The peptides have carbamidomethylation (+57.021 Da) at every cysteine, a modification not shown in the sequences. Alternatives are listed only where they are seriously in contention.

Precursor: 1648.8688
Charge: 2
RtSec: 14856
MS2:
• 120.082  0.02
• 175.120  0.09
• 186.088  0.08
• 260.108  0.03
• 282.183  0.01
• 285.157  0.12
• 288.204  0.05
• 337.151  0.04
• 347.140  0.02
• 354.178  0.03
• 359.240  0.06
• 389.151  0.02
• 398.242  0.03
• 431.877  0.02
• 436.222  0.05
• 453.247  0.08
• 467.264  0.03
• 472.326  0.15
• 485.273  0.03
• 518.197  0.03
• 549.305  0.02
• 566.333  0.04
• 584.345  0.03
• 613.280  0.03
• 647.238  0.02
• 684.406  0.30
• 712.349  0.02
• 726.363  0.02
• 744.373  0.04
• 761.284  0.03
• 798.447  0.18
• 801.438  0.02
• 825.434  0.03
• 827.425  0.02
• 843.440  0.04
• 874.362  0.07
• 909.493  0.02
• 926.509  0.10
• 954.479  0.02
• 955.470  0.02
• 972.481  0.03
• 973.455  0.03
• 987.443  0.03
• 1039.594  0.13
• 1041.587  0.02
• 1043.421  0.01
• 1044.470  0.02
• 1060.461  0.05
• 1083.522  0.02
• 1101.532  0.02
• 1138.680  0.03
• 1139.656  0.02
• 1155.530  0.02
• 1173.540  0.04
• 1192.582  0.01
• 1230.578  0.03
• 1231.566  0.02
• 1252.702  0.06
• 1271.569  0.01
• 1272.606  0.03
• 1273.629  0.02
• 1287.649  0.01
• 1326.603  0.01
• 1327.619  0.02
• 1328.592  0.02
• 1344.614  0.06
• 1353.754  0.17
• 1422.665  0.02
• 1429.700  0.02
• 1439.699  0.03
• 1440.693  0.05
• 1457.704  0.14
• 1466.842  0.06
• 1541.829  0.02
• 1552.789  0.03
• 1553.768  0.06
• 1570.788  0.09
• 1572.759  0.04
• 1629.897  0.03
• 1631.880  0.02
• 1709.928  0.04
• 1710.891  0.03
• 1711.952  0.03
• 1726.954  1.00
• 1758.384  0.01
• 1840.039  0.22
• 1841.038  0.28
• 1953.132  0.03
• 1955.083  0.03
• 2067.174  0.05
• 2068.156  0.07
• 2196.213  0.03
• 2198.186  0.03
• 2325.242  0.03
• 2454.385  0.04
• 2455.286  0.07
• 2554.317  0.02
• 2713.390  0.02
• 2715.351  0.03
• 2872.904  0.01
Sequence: GQVLSVCVEEENIIPYITNVLQNPDLALR
ID confidence: confident, 99%
Calculated monoisotopic mass: 3295.7122 Da
Share of listed intensity explained: 78%
Bonds covered: 26 of 28
Source protein: Clathrin heavy chain 1 (CLTC, Q00610)
Position in protein: 322-350
Residues whose order the peaks leave open: G1-Q2, P24-D25
Interpreted peaks: y15 (1726.954) | y6 (684.406) | y16 13C (1841.038) | y16 (1840.039) | y7 (798.447) | y12 (1353.754) | y4 (472.326) | b13 (1457.704) | y9 (1039.594) | b3 (285.157) | y8 (926.509) | b14 (1570.788) | y1 (175.120) | internal-LQNP (453.247) | b2 (186.088) | y3 (359.240) | y13 (1466.842) | b14-NH3 (1553.768) | b12 (1344.614) | y11 (1252.702) | b13-NH3 (1440.693) | y18 (2067.174) | y2 (288.204) | b6-H2O (566.333) | b8 (843.440) | y15-NH3 (1709.928) | b7 (744.373) | b11 (1230.578) | y17 (1953.132) | y10 (1138.680) | b13-H2O (1439.699) | b4 (398.242) | y19 (2196.213) | y20 (2325.242) | internal-VC (260.108) | b14-H2O (1552.789) | b9 (972.481) | y14 (1629.897) | b8-H2O (825.434) | internal-CVEE (518.197) | b5 (485.273) | b6 (584.345) | b5-H2O (467.264) | b7-H2O (726.363) | b9-H2O (954.479) | b10 (1101.532) | y23 (2713.390) | internal-CVE (389.151) | y8-NH3 (909.493) | internal-SVC (347.140) | b10-H2O (1083.522) | a13 (1429.700) | b9-NH3 (955.470) | b12-H2O (1326.603)

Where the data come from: Organism(s): Homo sapiens. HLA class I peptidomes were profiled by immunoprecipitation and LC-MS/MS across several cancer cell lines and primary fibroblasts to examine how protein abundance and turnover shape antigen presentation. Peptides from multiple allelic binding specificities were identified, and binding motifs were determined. Conditions of this sample: material: cells; extract: HLA class I bound peptides (immunoprecipitation); fraction: SCX fraction 3. Fragmentation technique: HCD.